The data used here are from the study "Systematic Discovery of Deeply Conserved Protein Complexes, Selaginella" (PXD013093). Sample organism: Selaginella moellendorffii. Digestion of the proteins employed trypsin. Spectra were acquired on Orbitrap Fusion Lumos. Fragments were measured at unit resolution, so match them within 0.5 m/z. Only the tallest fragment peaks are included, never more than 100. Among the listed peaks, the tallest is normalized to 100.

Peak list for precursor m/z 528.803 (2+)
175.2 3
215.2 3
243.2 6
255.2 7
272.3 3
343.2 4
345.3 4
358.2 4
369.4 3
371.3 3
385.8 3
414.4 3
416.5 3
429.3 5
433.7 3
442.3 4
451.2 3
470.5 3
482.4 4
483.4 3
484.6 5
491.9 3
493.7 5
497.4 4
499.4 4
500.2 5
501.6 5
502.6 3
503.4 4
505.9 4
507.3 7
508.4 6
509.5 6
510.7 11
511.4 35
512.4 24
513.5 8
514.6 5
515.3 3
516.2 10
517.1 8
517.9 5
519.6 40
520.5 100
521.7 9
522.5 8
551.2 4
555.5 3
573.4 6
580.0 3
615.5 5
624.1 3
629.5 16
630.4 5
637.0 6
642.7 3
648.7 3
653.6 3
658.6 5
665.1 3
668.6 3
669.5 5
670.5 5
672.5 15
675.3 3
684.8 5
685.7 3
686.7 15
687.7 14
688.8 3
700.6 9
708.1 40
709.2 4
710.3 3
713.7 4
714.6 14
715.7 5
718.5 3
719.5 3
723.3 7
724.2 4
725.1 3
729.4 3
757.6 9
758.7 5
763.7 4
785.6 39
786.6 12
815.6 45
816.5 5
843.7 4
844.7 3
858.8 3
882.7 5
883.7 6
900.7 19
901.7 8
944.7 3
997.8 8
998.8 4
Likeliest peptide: RGEVMIVPR
Match confidence: near certain, 99%
Matched intensity: 25%
Bonds covered: 8 of 8
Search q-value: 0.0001
Measured neutral mass: 1055.591 Da
Peak assignments: y1 (175.2), y2 (272.3), y3 (371.3), y4 (484.6), y5 (615.5), y6 (714.6), y7 (843.7), y8 (900.7), b5 (573.4), b6 (686.7), b7 (785.6), b5-H2O (555.5), b6-NH3 (669.5), a7 (757.6), prec-H2O++ (519.6), y6 13C (715.7), b7 13C (786.6), y7 13C (844.7), y8 13C (901.7)